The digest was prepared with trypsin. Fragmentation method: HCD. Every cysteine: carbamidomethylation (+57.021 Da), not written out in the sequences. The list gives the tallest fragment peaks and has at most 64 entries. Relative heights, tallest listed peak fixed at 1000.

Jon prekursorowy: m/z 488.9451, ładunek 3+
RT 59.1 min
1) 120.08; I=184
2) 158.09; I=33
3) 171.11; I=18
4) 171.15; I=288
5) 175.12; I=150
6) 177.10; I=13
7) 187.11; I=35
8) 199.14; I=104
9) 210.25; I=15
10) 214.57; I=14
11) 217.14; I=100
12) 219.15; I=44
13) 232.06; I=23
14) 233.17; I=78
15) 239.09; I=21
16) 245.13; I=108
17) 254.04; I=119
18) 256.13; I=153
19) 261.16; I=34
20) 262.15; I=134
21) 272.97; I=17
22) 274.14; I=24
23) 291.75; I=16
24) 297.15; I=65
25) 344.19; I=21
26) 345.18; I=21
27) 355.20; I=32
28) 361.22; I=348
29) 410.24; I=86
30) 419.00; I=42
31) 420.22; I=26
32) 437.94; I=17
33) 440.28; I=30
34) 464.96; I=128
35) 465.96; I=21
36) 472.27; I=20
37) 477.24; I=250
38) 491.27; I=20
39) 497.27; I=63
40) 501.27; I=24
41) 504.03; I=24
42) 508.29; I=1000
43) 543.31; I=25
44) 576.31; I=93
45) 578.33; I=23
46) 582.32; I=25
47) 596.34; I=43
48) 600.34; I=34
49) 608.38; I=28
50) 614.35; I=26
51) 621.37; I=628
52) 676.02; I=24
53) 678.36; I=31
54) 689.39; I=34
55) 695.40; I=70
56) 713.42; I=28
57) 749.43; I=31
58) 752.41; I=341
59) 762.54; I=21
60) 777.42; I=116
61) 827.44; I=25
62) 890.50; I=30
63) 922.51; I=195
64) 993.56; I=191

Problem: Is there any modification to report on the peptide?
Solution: Negative.

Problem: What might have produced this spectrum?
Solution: VVSSVAGLMLFVSR, probability 0.99

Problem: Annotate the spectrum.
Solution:
175.12 y1
262.15 y2
361.22 y3
508.29 y4
621.37 y5
752.41 y6
922.51 y8
993.56 y9
199.14 b2
472.27 b5
543.31 b6
600.34 b7
713.42 b8
158.09 y1-NH3
245.13 y2-NH3
344.19 y3-NH3
491.27 y4-NH3
355.20 b4-H2O
582.32 b7-H2O
695.40 b8-H2O
171.15 a2
171.11 VA internal
187.11 VS internal
233.17 LF-CO internal
256.13 VSS-H2O internal
261.16 LF internal
274.14 VSS internal
345.18 SSVA internal
120.08 imm F